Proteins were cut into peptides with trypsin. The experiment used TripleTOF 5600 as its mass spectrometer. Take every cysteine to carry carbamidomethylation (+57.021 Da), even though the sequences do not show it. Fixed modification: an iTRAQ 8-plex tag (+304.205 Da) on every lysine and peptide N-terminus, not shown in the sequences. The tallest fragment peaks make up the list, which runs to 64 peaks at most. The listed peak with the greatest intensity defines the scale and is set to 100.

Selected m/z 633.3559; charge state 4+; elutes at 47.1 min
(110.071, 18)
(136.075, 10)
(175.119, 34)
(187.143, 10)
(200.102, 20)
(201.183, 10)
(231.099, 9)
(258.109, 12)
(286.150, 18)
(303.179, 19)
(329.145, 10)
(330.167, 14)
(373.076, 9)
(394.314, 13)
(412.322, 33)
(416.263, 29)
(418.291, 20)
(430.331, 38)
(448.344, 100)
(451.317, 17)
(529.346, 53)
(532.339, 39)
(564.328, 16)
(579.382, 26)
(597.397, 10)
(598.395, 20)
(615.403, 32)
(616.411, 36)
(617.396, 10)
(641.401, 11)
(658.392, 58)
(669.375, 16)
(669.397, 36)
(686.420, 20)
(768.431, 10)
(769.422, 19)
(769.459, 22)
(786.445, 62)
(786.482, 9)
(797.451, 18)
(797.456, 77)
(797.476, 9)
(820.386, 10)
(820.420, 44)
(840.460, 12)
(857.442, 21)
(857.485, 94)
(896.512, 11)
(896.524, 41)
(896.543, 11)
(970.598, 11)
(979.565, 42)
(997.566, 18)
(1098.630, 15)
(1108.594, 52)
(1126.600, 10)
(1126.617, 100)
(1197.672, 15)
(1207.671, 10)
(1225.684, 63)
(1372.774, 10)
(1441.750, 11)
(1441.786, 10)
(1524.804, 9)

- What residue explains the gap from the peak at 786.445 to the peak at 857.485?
  Subtraction gives 71.040, which matches the residue mass of alanine (A) (71.037).

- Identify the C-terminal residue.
  Arginine, R.

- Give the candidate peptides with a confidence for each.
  {"LNHQVTEVFSTIAQELLQR": "99%"}

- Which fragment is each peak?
  110.071: immonium H | 175.119: y1+ | 200.102: AQ internal | 231.099: TE internal | 258.109: QE internal | 286.150: y2-NH3+ | 303.179: y2+ | 329.145: AQE internal | 330.167: VTE internal | 416.263: y3+ | 418.291: b1+ | 529.346: y4+ | 532.339: b2+ | 641.401: a3+ | 658.392: y5+ | 669.397: b3+ | 768.431: y6-H2O+ | 769.422: y6-NH3+ | 769.459: a4+ | 786.445: y6+ | 797.456: b4+ | 840.460: y7-NH3+ | 857.485: y7+ | 896.524: b5+ | 979.565: b6-H2O+ | 997.566: b6+ | 1108.594: b7-H2O+ | 1126.617: b7+ | 1207.671: b8-H2O+ | 1225.684: b8+ | 1441.786: b10-H2O+

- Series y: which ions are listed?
  y1, y2, y3, y4, y5, y6 and y7.

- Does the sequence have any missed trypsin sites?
  Count: 0.